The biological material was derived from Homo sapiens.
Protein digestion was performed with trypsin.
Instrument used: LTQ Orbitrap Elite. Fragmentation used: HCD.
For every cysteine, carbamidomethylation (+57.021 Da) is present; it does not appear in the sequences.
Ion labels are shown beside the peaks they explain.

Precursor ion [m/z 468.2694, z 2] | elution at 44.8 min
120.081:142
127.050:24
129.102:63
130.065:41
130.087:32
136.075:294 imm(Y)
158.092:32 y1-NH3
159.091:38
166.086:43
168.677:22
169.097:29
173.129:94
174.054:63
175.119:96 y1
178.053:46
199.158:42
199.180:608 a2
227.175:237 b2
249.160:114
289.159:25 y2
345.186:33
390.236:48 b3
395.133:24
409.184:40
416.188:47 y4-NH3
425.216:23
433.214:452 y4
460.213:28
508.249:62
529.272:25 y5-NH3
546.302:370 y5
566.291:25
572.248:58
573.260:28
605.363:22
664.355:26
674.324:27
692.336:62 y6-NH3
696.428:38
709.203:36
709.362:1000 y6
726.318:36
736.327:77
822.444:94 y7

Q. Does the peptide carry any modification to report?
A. Negative.

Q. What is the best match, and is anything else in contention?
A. LIYLGSNR (very high, 99%)

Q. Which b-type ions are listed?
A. b2 and b3.

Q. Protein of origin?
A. Immunoglobulin kappa variable 2D-28 (IGKV2D-28, P01615), residues 72 to 79.